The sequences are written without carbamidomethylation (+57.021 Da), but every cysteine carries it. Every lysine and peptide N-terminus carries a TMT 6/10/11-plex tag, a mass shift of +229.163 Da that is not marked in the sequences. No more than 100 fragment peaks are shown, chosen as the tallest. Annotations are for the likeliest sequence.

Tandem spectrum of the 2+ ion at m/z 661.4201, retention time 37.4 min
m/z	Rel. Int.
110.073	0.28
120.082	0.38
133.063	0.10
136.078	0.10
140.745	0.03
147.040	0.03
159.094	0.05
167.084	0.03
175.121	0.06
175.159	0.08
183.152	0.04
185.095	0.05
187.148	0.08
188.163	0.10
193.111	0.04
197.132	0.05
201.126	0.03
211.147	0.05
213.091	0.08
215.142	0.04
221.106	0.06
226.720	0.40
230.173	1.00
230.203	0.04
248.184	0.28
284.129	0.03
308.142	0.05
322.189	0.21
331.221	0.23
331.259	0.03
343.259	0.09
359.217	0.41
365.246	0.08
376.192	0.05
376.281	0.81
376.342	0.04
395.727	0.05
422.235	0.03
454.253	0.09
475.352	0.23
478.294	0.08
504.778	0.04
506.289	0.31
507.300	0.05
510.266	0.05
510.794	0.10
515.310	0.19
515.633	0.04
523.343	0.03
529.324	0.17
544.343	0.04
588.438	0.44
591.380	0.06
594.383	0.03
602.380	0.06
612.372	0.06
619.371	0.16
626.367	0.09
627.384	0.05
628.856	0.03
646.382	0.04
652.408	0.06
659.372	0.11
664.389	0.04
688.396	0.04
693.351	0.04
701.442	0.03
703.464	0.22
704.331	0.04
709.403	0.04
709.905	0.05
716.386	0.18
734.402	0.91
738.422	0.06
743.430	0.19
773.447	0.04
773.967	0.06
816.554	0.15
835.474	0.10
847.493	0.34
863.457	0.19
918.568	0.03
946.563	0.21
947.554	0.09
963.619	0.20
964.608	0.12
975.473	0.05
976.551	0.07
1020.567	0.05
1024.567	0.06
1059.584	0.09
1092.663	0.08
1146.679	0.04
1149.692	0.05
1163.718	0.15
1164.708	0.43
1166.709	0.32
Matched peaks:
376.281: y1 +K
475.352: y2 +V
588.438: y3 +L
703.464: y4 +D
816.554: y5 +L
963.619: y6 +F
359.217: b1 +E
506.289: b2 +F
619.371: b3 +L
734.402: b4 +D
847.493: b5 +L
946.563: b6 +V
716.386: b4-H2O
331.221: a1
478.294: a2
591.380: a3
918.568: a6
652.408: precursor-H2O^2
376.192: int(FLD)
120.082: imm(F)
230.173: tag ion
507.300: b2 M+1
947.554: b6 M+1
964.608: y6 M+1
Proposed peptide: EFLDLVK - 99%
PTMs: only the fixed ones
Calculated monoisotopic mass: 1320.8059 Da
Precursor error: +14.9 ppm
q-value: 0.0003
Precursor neutral mass: 1320.826 Da
Order not shown by the fragments: none

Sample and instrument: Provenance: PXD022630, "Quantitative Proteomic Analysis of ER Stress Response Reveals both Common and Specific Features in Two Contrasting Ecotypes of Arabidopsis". Sample source (organism): Arabidopsis thaliana. The sample: material: whole seedlings. enzyme=trypsin. These are HCD spectra acquired on Q Exactive.